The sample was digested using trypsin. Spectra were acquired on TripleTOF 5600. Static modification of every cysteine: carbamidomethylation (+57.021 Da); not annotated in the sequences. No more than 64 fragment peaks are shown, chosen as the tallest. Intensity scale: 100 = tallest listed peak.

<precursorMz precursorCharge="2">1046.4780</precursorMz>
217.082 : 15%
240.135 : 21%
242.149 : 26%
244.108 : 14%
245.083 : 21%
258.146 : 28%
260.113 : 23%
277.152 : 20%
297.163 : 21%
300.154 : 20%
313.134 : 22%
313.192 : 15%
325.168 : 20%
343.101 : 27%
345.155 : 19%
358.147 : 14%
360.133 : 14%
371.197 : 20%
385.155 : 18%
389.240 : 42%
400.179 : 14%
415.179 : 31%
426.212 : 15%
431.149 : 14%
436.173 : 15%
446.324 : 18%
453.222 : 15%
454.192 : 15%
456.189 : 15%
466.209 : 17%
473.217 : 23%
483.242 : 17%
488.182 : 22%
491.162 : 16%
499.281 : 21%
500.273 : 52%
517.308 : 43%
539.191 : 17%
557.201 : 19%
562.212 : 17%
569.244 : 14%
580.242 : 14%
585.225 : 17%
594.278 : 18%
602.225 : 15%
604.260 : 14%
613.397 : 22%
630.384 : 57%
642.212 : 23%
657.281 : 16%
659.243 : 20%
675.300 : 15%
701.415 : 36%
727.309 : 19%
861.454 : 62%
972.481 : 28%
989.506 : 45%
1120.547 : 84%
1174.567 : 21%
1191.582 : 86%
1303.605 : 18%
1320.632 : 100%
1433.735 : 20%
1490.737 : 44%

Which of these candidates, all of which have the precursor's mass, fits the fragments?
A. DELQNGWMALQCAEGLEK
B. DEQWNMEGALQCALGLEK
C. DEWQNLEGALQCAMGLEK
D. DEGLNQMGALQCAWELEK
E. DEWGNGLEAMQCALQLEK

DEWGNGLEAMQCALQLEK, listed as E. Matched b and y fragment ions: 2 for A, 2 for B, 3 for C, 3 for D and 15 for E.

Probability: 99%
Peak identities:
| m/z | ion |
|---|---|
| 1320.632 | y(11) |
| 1191.582 | y(10) |
| 1120.547 | y(9) |
| 861.454 | y(7) |
| 630.384 | y(5) |
| 500.273 | y(4)-17 |
| 989.506 | y(8) |
| 1490.737 | y(13) |
| 517.308 | y(4) |
| 389.240 | y(3) |
| 701.415 | y(6) |
| 972.481 | y(8)-17 |
| 258.146 | y(2)-18 |
| 242.149 | internal LQ |
| 473.217 | internal QCAL |
| 642.212 | b(6)-17 |
| 488.182 | b(4) |
| 1174.567 | y(10)-17 |
| 499.281 | y(4)-18 |
| 659.243 | b(6) |
| 300.154 | internal GLE |
| 1433.735 | y(12) |
| 1303.605 | y(11)-17 |
| 217.082 | a(2) |
| 602.225 | b(5) |
| 360.133 | internal QCA |
| 244.108 | internal WG |
| 431.149 | b(3) |